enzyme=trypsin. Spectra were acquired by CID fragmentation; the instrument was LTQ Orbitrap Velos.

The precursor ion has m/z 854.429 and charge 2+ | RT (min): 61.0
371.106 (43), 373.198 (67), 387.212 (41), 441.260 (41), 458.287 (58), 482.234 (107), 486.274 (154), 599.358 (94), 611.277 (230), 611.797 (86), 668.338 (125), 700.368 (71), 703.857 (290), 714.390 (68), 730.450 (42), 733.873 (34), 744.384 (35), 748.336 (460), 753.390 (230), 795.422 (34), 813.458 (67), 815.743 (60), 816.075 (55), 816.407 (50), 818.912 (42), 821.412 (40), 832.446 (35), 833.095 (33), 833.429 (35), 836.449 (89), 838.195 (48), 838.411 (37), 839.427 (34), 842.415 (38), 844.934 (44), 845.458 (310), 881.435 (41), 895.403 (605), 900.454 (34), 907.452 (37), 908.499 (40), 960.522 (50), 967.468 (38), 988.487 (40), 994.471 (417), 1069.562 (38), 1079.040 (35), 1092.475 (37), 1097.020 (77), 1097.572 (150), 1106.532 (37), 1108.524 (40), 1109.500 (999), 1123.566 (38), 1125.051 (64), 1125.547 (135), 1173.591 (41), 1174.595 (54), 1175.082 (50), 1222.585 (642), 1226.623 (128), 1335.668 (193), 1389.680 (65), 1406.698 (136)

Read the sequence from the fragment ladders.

The precursor has m/z 854.429 and charge 2+, which gives a neutral mass of 1706.843 Da.

Stepping through the y ions from the C-terminus, beginning from water plus a proton (19.018):
y ion 482.234: +463.216 = residues not identified by this step
y ion 611.277: +129.043 = a mass that would fit E
y ion 748.336: +137.059 = H
y ion 895.403: +147.067 = F
y ion 994.471: +99.068 = V
y ion 1109.500: +115.029 = D
y ion 1222.585: +113.085 = L/I
y ion 1335.668: +113.083 = L/I
y ion 1406.698: +71.030 = A
Final y -> MH+: 301.15 = residues not identified by this step

From a start of one proton (1.007), the b ions read from the N-terminal end:
b ion 486.274: +485.267 = residues not identified by this step
b ion 599.358: +113.084 = L/I
b ion 714.390: +115.032 = D
b ion 813.458: +99.068 = V
b ion 960.522: +147.064 = F
b ion 1097.572: +137.050 = H
b ion 1226.623: +129.051 = a mass that would fit E
b ion 1389.680: +163.057 = Y
Step from the final b ion to the whole peptide (MH+ - H2O): 300.16 = residues not identified by this step

That gives <301.15>ALLDVFH<129.051>Y<300.16>; these steps do not settle the rest. Each L may be isoleucine.

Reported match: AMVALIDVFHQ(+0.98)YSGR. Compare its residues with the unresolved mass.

301.15 = AMV (calculated 301.146)
129.051 = Q(+0.98) (calculated 129.043)
300.16 = SGR (calculated 300.155)
Whole peptide: calculated 1706.845 Da, measured 1706.843.

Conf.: 0.99
Peak labels: 482.234 y(4), 486.274 b(5), 599.358 b(6), 611.277 y(5), 611.797 y(10)^2, 668.338 y(11)^2, 703.857 y(12)^2, 714.390 b(7), 744.384 y(13)-H2O^2, 748.336 y(6), 753.390 y(13)^2, 813.458 b(8), 818.912 y(14)^2, 895.403 y(7), 960.522 b(9), 994.471 y(8), 1092.475 y(9)-NH3, 1097.572 b(10), 1109.500 y(9), 1222.585 y(10), 1226.623 b(11), 1335.668 y(11), 1389.680 b(12), 1406.698 y(12)